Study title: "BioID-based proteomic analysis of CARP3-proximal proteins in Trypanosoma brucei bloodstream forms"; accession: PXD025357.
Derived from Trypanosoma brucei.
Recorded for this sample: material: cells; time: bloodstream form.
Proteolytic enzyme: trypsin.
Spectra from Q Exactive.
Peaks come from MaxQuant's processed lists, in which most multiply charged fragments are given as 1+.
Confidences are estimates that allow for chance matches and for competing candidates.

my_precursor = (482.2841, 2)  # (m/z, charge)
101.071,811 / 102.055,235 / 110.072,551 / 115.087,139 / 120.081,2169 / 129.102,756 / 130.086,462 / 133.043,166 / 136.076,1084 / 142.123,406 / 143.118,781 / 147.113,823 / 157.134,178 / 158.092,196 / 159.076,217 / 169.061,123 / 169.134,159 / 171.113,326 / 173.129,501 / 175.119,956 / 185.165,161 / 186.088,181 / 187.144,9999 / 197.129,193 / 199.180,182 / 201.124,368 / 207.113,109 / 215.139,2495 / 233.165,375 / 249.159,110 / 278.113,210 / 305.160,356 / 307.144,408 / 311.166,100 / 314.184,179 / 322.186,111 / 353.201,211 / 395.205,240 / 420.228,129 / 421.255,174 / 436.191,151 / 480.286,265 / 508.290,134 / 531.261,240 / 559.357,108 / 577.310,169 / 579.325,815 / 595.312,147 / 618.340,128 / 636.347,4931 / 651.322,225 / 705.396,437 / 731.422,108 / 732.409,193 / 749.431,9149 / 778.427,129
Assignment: TILGGTVFR (very high, 99%)
Mods: none; Monoisotopic mass: 962.5549 Da; Intensity explained: 77%; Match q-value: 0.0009; From protein: Isocitrate dehydrogenase [NADP] (Tb11.03.0230, Q387G0); Position in protein: 101-109
Fragment annotation: 175.119 = y1, 322.186 = y2, 421.255 = y3, 579.325 = y5, 636.347 = y6, 749.431 = y7, 215.139 = b2, 158.092 = y1-NH3, 305.160 = y2-NH3, 618.340 = y6-H2O, 731.422 = y7-H2O, 732.409 = y7-NH3, 197.129 = b2-H2O, 187.144 = a2, 143.118 = internal LG-CO, 159.076 = internal GT, 171.113 = internal LG, 173.129 = internal TV-CO, 201.124 = internal TV, 120.081 = Imm-F